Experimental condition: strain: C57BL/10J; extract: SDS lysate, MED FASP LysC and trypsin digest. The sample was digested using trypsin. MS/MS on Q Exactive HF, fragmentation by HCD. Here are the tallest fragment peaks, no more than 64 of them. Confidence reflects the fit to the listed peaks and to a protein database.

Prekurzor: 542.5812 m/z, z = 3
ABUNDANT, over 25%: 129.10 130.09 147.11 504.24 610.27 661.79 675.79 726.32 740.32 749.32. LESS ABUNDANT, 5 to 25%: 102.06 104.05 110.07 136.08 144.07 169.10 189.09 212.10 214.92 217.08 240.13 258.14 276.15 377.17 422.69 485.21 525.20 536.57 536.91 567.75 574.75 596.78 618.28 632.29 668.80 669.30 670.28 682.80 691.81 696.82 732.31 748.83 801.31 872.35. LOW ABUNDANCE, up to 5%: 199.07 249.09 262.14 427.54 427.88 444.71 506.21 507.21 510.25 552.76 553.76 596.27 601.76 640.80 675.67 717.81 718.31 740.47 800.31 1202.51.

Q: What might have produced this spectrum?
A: DTETRERMEAMEK
Match confidence: high, 99%

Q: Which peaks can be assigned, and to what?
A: 147.11 y1; 276.15 y2; 427.54 y10^3; 504.24 y12^3; 217.08 b2; 732.31 b6; 444.71 b7^2; 574.75 b9^2; 610.27 b10^2; 675.79 b11^2; 740.32 b12^2; 129.10 y1-H2O; 130.09 y1-NH3; 258.14 y2-H2O; 632.29 y10-NH3^2; 696.82 y11-NH3^2; 199.07 b2-H2O; 1202.51 b10-NH3; 601.76 b10-NH3^2; 189.09 a2; 536.57 p-H2O^3; 536.91 p-NH3^3; 102.06 imm E; 104.05 imm M; 427.88 y10^3+i